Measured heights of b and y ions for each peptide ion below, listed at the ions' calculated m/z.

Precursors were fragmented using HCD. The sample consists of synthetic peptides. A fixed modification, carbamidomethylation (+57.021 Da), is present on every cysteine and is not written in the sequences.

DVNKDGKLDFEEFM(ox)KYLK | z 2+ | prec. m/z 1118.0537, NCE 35
147.1128 30 y1
215.1026 57 b2
260.1969 32 y2
329.1456 34 b3
423.2602 57 y3
457.2405 18 b4
551.3552 36 y4
572.2675 100 b5
629.2889 23 b6
698.3906 14 y5
757.3839 41 b7
769.3621 9 b13^2
832.4236 7 y13^2
845.4590 14 y6
870.4680 23 b8
906.9273 11 b15^2
953.9846 9 y15^2
985.4949 34 b9
988.4589 18 b16^2
1011.0060 9 y16^2
1045.0010 14 b17^2
1060.5403 11 y17^2
1132.5634 11 b10
1250.6125 14 y9
1261.6060 9 b11
1365.6395 9 y10
1390.6486 7 b12

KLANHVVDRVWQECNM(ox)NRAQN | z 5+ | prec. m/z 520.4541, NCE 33
133.0608 100 y1
242.1863 3 b2
261.1194 4 y2
282.6663 31 b5^2
313.2234 1 b3
332.1565 2 y3
332.2005 22 b6^2
345.2016 1 b9^3
375.1716 1 y6^2
381.7347 2 b7^2
427.2664 3 b4
440.2508 5 b11^3
482.9370 18 b12^3
488.2576 10 y4
517.2987 5 b9^2
525.9512 25 b13^3
564.3253 36 b5
566.8329 5 b10^2
579.2947 4 b14^3
602.3005 18 y5
617.3091 3 b15^3
659.8726 10 b11^2
666.3209 1 b16^3
723.9019 10 b12^2
756.3689 6 b18^3
780.0479 3 b19^3
788.4232 13 b13^2
868.4385 5 b14^2

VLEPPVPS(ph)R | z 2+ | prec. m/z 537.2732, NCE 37
175.1190 24 y1
213.1598 100 b2
342.2024 24 b3
366.6757 6 y6^2
439.1701 7 y3
635.3763 65 b6
732.3440 19 y6

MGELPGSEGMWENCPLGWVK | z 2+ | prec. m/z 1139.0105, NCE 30
147.1128 11 y1
189.0692 27 b2
246.1812 15 y2
318.1118 100 b3
431.1959 16 b4
432.2605 9 y3
489.2820 21 y4
602.3661 1 y5
672.3021 5 b7
699.4188 36 y6
801.3447 5 b8
858.3662 2 b9
859.4495 14 y7
923.9162 71 y16^2
973.4924 21 y8
980.4583 7 y17^2
989.4067 7 b10
1102.5350 19 y9
1288.6143 23 y10
1419.6548 3 y11
1476.6763 15 y12
1605.7189 2 y13
1692.7509 2 y14
1749.7723 2 y15
1846.8251 10 y16

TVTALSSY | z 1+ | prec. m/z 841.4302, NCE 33
182.0812 18 y1
201.1234 100 b2
269.1132 33 y2
302.1711 69 b3
356.1452 16 y3
373.2082 94 b4
469.2293 8 y4
486.2922 20 b5
573.3243 6 b6
641.3141 4 y6

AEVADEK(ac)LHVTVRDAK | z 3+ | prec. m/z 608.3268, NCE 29
147.1128 3 y1
201.0870 48 b2
218.1499 6 y2
300.1554 12 b3
486.2195 3 b5
489.2780 3 y4
519.8063 2 y9^2
588.3464 2 y5
604.8591 7 y10^2
669.3804 16 y11^2
689.3940 9 y6
726.8939 43 y12^2
762.4125 100 y13^2
788.4625 7 y7
811.9467 78 y14^2
876.4680 4 y15^2
925.5214 9 y8
1038.6055 4 y9

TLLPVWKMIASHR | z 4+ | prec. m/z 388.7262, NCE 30
156.5926 1 y2^2
175.1190 26 y1
200.1086 4 y3^2
215.1390 30 b2
235.6271 7 y4^2
292.1692 5 y5^2
312.1779 15 y2
328.2231 3 b3
357.6894 4 y6^2
399.2099 49 y3
408.8939 67 y10^3
421.7369 24 y7^2
446.5885 1 y11^3
470.2470 100 y4
514.7766 62 y8^2
564.3108 30 y9^2
583.3311 64 y5
612.8372 58 y10^2
669.3792 2 y11^2
714.3716 95 y6
842.4665 39 y7
1028.5458 27 y8
1127.6143 3 y9

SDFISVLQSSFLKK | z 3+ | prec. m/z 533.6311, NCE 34
147.1128 21 y1
203.0663 81 b2
275.2078 28 y2
350.1347 53 b3
355.2158 3 y6^2
388.2918 13 y3
419.2451 8 y7^2
463.2187 7 b4
475.7871 54 y8^2
525.3213 18 y9^2
535.3602 13 y4
550.2507 4 b5
568.8373 91 y10^2
622.3923 21 y5
625.3793 44 y11^2
649.3192 2 b6
698.9136 24 y12^2
709.4243 95 y6
756.4271 7 y13^2
837.4828 78 y7
950.5670 100 y8
1049.6354 22 y9
1136.6674 74 y10
1249.7515 3 y11

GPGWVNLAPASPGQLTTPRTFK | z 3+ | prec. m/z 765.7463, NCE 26
147.1128 3 y1
155.0815 6 b2
212.1030 7 b3
294.1812 1 y2
398.1823 21 b4
425.7427 3 y7^2
482.2847 3 y8^2
497.2507 21 b5
546.3140 3 y9^2
611.2936 2 b6
623.3511 42 y11^2
648.3828 14 y5
666.8671 12 y12^2
702.3857 2 y13^2
724.3777 9 b7
749.4304 11 y6
750.9121 100 y14^2
786.4307 63 y15^2
795.4148 21 b8
842.9727 12 y16^2
850.4781 27 y7
892.4676 1 b9
899.9941 48 y17^2
949.5283 50 y18^2
963.5622 11 y8
1050.5367 14 b11
1071.0787 8 y20^2
1075.0631 1 b21^2
1091.6207 2 y9
1148.6422 6 y10
1204.6110 1 b13
1245.6949 15 y11
1332.7271 4 y12
1500.8169 10 y14